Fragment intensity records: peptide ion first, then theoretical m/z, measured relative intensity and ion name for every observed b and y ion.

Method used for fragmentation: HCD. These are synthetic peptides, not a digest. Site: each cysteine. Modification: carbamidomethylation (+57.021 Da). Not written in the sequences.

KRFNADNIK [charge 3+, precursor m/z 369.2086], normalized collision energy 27
846.422 <21%> b7
732.379 <10%> b6
674.347 <7%> y6
560.304 <26%> y5
489.267 <100%> y4
489.262 <100%> y8 2+
432.272 <11%> b3
423.714 <23%> b7 2+
374.240 <15%> y3
280.656 <6%> y5 2+
260.197 <10%> y2
147.113 <55%> y1

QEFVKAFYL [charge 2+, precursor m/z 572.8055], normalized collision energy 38
740.434 <7%> y6
641.366 <38%> y5
507.258 <9%> b8 2+
504.245 <7%> b4
405.177 <32%> b3
295.165 <85%> y2
258.108 <48%> b2
132.102 <100%> y1

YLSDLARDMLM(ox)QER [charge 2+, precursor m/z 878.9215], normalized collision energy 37
1178.587 <24%> b10
1065.503 <17%> b9
934.463 <44%> b8
819.436 <6%> b7
639.818 <30%> y10 2+
592.298 <4%> b5
479.214 <19%> b4
432.220 <17%> y3
304.162 <14%> y2
277.155 <39%> b2
175.119 <100%> y1